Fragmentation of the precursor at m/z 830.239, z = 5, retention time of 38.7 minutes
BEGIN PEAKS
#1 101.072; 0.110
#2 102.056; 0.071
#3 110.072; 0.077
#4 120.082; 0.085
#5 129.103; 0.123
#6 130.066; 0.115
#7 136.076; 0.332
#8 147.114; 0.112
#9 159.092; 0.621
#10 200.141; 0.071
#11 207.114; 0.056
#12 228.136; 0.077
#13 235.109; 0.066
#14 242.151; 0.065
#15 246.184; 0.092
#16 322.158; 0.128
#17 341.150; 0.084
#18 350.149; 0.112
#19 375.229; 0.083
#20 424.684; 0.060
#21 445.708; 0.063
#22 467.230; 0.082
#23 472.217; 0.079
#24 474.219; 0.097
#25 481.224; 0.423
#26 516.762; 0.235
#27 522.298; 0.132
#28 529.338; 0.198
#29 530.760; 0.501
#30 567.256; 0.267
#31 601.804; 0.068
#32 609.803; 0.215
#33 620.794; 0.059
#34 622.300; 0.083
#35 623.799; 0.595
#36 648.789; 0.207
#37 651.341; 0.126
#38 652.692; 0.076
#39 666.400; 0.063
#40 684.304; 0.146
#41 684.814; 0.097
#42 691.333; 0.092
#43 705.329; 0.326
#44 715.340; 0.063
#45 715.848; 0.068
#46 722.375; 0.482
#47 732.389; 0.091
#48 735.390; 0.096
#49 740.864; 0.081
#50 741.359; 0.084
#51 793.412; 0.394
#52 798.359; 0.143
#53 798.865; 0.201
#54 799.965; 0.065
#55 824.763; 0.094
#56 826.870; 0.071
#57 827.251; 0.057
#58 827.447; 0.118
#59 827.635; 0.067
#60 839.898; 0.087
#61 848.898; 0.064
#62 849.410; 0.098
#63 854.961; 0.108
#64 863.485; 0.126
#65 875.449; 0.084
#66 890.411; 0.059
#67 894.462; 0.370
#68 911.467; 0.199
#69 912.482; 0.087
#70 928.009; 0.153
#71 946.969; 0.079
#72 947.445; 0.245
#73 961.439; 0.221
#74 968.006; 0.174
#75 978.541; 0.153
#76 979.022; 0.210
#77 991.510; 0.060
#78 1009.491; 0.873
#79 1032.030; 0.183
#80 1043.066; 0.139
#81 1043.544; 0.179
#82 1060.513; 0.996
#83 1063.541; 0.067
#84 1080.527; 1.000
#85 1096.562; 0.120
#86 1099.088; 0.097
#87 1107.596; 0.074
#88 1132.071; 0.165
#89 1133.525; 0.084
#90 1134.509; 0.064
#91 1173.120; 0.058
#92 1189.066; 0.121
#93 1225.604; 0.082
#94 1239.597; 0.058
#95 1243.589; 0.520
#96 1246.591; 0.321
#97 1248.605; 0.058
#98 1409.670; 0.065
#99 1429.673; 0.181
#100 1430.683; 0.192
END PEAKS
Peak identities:
147.114	y1
529.338	y5
666.400	y6
863.485	y15++
928.009	y16++
978.541	y17++
652.692	y17+++
1043.066	y18++
242.151	b2
735.390	b6
911.467	b16++
968.006	b17++
1032.030	b18++
1096.562	b19++
129.103	y1-H2O
854.961	y15-NH3++
101.072	imm. Q
102.056	imm. E
110.072	imm. H
120.082	imm. F
Rank 1: LQEHQVLM(ox)EDVQKGGLLQETEQDLLDKFSLHPLATK
Posterior probability: 90%
Theoretical neutral mass: 4146.1307 Da
Intensity explained: 14%
Backbone bonds with an ion: 11 of 35
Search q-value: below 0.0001
Protein match: 2Fe-2S ferredoxin-type iron-sulfur binding domain protein (DEACI_1302, A0A8S0WPD4)
Protein's organism: Acididesulfobacillus acetoxydans
Order not fixed by the main ion series: L1-Q2, E3-V6, L7-L16, Q22-L30, P32-T35
Probably mixed in: IPENPHDSAVWYADTAAEFEVK (3+, m/z 830.40): y2 246.184, y3 375.229, y4 522.298, y5 651.341, y6 722.375, y7 793.412, b8 890.411, y8 894.462, b9 961.439, y9 1009.491, b10 1060.513, y10 1080.527, y11 1243.589, b11 1246.591, y12 1429.673

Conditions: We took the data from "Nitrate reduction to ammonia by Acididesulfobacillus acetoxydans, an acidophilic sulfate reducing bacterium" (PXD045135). Biological source: Acididesulfobacillus acetoxydans. Sample conditions: strain: DSM 29876; material: cells; medium: anoxic basal medium with glycerol and yeast extract; time: mid-exponential phase; treatment: nitrate as electron acceptor (20 mM nitrate). The peptides result from digestion with trypsin. The instrument in this experiment was Orbitrap Exploris 480; ions were fragmented by HCD.